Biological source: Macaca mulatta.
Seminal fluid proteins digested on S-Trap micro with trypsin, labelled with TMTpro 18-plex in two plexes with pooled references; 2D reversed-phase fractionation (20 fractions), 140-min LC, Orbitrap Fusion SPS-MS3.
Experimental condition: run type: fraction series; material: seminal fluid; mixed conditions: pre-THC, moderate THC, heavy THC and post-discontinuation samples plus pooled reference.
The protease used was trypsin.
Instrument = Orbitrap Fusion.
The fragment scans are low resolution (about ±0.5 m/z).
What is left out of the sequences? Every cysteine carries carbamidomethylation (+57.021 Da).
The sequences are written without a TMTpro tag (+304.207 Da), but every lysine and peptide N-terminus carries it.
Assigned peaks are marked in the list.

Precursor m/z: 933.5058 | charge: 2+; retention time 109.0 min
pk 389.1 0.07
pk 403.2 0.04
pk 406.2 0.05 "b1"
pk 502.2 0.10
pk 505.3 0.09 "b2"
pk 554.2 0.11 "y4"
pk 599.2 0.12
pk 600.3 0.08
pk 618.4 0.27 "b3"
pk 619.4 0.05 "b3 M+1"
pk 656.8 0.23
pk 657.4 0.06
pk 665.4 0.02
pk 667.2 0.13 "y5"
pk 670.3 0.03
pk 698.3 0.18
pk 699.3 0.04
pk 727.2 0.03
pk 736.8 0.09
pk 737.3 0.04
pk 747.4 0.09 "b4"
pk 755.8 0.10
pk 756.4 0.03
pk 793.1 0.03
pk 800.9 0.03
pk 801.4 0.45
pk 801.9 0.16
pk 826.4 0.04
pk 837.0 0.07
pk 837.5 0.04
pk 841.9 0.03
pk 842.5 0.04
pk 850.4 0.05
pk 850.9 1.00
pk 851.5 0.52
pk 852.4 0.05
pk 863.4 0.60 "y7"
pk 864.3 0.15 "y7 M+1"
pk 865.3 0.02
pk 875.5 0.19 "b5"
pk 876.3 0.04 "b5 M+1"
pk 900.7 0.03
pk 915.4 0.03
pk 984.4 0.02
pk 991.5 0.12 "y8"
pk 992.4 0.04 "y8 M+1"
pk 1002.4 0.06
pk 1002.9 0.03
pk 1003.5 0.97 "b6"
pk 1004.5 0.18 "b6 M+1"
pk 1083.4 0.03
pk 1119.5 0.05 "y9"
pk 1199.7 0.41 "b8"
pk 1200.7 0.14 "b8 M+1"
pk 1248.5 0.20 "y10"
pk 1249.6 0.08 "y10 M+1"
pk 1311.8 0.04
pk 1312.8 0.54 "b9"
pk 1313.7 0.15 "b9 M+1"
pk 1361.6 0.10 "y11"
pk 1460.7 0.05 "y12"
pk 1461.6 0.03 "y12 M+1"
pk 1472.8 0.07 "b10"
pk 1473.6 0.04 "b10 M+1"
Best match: TVIEQQPVLCEVF - 99%
Modifications: only the fixed ones; Molecular formula: C78[13C]7H137N17[15N]2O25S; Calculated monoisotopic mass: 1864.9929 Da; Matched intensity: 55%; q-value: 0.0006; Observed mass: 1864.997 Da; Cleavage: one end was not made by the enzyme; Order not fixed by the main ion series: P7-V8, E11-F13